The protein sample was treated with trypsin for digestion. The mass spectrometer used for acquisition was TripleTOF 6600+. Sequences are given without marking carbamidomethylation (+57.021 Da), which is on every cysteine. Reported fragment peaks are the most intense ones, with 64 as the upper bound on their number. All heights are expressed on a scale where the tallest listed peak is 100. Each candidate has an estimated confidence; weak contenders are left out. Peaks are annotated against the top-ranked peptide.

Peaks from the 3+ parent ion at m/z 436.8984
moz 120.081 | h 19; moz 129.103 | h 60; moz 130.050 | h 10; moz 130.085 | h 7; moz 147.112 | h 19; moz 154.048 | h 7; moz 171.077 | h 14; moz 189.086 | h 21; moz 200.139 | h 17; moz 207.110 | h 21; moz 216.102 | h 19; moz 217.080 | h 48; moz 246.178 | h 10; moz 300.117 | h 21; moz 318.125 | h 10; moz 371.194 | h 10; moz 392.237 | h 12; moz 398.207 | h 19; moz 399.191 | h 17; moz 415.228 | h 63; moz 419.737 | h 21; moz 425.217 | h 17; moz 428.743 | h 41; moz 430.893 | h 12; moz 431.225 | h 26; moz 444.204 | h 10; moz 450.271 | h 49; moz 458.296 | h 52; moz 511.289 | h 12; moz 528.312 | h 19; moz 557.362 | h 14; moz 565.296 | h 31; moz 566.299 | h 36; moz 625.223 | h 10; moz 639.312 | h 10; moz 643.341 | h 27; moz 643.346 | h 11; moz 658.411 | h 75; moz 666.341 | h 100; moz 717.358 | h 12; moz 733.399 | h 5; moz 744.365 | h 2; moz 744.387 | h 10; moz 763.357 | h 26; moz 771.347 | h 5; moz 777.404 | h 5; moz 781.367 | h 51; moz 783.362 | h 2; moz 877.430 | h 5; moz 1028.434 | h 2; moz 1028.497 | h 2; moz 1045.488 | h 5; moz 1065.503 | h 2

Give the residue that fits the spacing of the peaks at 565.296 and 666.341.
Taking the difference yields 101.045, in agreement with threonine (T), residue mass 101.048.

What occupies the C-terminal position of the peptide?
K, that is, lysine.

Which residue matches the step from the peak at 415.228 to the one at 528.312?
The gap is 113.084, which matches leucine or isoleucine (L/I), residue mass 113.084.

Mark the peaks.
y6: 666.341
b4: 415.228
y1-H2O: 129.103
y7: 781.367
y4: 450.271
internal DT: 217.080
y5: 565.296
b6: 643.341
parent-NH3+++: 431.225
y7-H2O: 763.357
internal DT-CO: 189.086
b4-NH3: 398.207
b5: 528.312
imm F: 120.081
y1: 147.112
b2: 200.139
parent-H2O+++: 430.893
b5-NH3: 511.289
y2: 246.178
internal TNLD: 444.204
b7: 744.387
y1-NH3: 130.085
y8-NH3: 877.430
b10-H2O: 1045.488

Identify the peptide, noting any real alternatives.
AKTNLDTDGFVK - 0.99